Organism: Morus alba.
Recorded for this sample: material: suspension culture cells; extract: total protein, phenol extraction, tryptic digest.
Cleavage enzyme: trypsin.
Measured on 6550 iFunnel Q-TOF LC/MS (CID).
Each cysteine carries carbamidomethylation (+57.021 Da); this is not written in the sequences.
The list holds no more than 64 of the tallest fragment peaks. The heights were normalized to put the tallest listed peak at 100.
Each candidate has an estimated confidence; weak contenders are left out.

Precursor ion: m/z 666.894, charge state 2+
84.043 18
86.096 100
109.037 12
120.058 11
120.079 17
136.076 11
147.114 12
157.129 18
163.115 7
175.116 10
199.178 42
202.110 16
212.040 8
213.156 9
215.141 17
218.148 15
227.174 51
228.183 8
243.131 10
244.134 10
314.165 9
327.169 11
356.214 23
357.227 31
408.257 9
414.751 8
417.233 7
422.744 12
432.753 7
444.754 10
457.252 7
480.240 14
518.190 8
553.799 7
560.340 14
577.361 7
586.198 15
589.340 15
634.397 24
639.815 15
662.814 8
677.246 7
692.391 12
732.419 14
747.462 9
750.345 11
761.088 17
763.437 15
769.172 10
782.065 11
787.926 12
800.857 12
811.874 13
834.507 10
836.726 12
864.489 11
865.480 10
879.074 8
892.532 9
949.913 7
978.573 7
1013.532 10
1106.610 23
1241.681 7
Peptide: LIEITADIFGIK
Match probability: 0.99
Theoretical neutral mass: 1331.7701 Da; Matched intensity: 39%; Cleavages seen: 7 of 11; Precursor neutral mass: 1331.773 Da; Specificity: one end was not made by the enzyme; Order taken from the database: I8-I11
Identified fragments: Imm-L/I at 86.096, b2 at 227.174, a2 at 199.178, y10 at 1106.610, b3 at 356.214, Imm-E-H2O at 84.043, Imm-F at 120.079, y7 at 763.437, y5-NH3 at 560.340, y1 at 147.114, y6 at 692.391, y8 at 864.489, y10++ at 553.799, y5 at 577.361, y8++ at 432.753